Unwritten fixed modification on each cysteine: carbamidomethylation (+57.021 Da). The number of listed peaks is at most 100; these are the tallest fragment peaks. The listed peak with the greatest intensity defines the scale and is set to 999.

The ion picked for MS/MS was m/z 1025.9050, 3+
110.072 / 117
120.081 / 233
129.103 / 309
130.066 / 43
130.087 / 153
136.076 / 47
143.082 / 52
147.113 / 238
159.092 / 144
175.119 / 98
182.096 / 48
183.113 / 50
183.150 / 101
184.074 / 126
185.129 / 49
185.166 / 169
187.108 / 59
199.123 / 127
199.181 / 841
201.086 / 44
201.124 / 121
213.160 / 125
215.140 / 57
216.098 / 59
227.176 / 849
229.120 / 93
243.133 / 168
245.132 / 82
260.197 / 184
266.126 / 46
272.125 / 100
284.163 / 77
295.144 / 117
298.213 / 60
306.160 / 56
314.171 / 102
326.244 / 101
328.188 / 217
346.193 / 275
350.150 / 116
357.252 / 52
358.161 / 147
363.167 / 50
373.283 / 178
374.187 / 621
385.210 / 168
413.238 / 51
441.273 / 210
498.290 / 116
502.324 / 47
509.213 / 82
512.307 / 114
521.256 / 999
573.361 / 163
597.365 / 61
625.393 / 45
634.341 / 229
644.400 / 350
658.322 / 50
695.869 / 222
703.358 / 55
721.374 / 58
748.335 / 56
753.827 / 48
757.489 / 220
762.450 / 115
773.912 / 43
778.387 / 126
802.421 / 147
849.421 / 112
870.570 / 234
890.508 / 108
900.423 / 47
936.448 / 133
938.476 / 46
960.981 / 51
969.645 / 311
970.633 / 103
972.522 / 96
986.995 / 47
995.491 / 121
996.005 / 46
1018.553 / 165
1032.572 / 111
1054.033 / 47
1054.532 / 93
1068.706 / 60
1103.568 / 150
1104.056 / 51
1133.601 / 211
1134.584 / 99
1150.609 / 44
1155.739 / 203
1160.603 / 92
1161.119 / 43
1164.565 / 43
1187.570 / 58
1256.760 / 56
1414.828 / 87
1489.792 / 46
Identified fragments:
* 110.072 = imm H
* 129.103 = y1-H2O
* 130.087 = y1-NH3
* 143.082 = internal-AA
* 147.113 = y1
* 185.129 = internal-LA
* 185.166 = internal-LV-CO
* 187.108 = internal-SV
* 199.181 = a2
* 201.086 = internal-AE
* 201.124 = internal-DL-CO
* 213.160 = internal-LV
* 215.140 = internal-EL-CO
* 227.176 = b2
* 229.120 = internal-DL
* 243.133 = internal-EL
* 260.197 = y2
* 266.126 = internal-HQ
* 272.125 = internal-VGD
* 298.213 = internal-LIA
* 314.171 = internal-AEL
* 326.244 = b3
* 328.188 = internal-LVD
* 373.283 = y3
* 385.210 = internal-IAAE
* 441.273 = b4
* 502.324 = y4
* 509.213 = internal-HQQD
* 573.361 = y5
* 625.393 = b6
* 644.400 = y6
* 695.869 = b12 2+
* 757.489 = y7
* 762.450 = b7
* 773.912 = b14 2+
* 870.570 = y8
* 890.508 = b8
* 960.981 = b18 2+
* 969.645 = y9
* 995.491 = b19-H2O 2+
* 996.005 = b19-NH3 2+
* 1018.553 = b9
* 1054.033 = b20 2+
* 1054.532 = b20 2+ M+1
* 1068.706 = y10
* 1103.568 = b21 2+
* 1133.601 = b10
* 1155.739 = y11
* 1256.760 = y12
* 1414.828 = y14
* 1489.792 = b13
Peptide: ILVDLAHQQDKEVGDGTTSVVLIAAELLK
Confidence: 99%
Other candidates: none found
Modifications: none
Theoretical neutral mass: 3074.6863 Da
Precursor error: +2.2 ppm
Bond coverage: 24 of 28
Protein match: T-complex protein 1 subunit alpha (NCU04448, Q7RWB8)
Protein positions: 82-110
Species: Neurospora crassa
Order not fixed by the main ion series: L5-A6, K11-E12, G16-T17

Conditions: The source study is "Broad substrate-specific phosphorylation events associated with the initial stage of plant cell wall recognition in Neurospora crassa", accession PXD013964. Taxonomy: Neurospora crassa. Conditions of this sample: strain: FGSC 2489; genotype: wild type; medium: Vogel's salts, pre-grown on 2% sucrose; treatment: cellobiose; dose: 0.5%; time: 2 minute. Proteolytic enzyme: trypsin. The mass spectrometer used for acquisition was Q Exactive.